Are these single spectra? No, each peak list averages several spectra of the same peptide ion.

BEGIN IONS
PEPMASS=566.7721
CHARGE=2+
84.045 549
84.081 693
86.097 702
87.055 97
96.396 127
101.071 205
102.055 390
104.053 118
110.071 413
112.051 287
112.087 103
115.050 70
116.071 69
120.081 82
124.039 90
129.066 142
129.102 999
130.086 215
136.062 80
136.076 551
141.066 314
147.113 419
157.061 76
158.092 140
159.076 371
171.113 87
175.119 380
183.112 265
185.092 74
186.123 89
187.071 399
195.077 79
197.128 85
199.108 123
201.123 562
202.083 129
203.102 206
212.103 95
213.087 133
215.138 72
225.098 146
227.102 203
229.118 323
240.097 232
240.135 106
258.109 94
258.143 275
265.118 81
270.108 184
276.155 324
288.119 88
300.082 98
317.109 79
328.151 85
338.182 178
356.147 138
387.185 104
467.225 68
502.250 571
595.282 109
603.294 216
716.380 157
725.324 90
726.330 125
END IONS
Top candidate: GETQ[Deamidated]LTPEEK
Estimated probability: 99%
Share of listed intensity explained: 49%
Protein: DNA-directed RNA polymerase subunit beta (rpoB, P0A8V2)
Protein positions: 891-900
Order not shown by the fragments: G1-E2, P7-E8
Ion assignments:
Imm-E-H2O: 84.045
Imm-K-NH3: 84.081
Imm-L/I: 86.097
Imm-E: 102.055
y1-H2O+: 129.102
y1-NH3+: 130.086
y1+: 147.113
a2+: 159.076
b2+: 187.071
y2-H2O+: 258.143
b3-H2O+: 270.108
y2+: 276.155
b3+: 288.119
int. TPE: 328.151
int. PEE: 356.147
y3-H2O+: 387.185
y4+: 502.250
y5+: 603.294
y6+: 716.380

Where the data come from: Sample: Escherichia coli. Precursors were fragmented using HCD.